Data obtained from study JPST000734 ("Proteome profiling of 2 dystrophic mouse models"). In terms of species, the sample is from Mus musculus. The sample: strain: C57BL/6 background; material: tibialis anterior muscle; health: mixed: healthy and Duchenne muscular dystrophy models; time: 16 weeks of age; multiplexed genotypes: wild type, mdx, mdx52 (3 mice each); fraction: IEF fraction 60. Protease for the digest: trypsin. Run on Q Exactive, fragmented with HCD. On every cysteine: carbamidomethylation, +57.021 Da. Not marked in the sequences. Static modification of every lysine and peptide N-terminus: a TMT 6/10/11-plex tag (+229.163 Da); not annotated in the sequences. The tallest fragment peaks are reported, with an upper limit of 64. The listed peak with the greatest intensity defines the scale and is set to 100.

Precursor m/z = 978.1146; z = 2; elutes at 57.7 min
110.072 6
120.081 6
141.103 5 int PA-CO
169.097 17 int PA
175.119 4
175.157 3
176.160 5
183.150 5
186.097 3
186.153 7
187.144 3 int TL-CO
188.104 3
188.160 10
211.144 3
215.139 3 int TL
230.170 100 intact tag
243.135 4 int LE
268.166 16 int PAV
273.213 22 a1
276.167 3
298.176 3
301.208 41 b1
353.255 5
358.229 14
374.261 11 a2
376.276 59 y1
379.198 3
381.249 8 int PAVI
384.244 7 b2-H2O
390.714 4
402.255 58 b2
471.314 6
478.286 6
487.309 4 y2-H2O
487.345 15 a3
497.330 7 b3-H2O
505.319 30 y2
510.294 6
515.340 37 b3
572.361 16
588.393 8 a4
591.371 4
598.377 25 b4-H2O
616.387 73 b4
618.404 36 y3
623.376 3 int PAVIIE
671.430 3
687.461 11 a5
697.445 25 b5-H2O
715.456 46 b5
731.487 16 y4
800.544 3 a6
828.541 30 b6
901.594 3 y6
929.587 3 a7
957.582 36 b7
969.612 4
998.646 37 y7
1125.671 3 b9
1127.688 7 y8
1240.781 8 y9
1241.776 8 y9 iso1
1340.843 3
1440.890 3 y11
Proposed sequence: ATLTVLEPAVIIEK
Confidence: very high
Theoretical neutral mass: 1954.2120 Da; Intensity explained: 86%; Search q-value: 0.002; Protein: Titin (Ttn, A2ASS6); Location: 6584-6597; Species: Mus musculus; Observed mass: 1954.215 Da; Peptide ends: one end was not made by the enzyme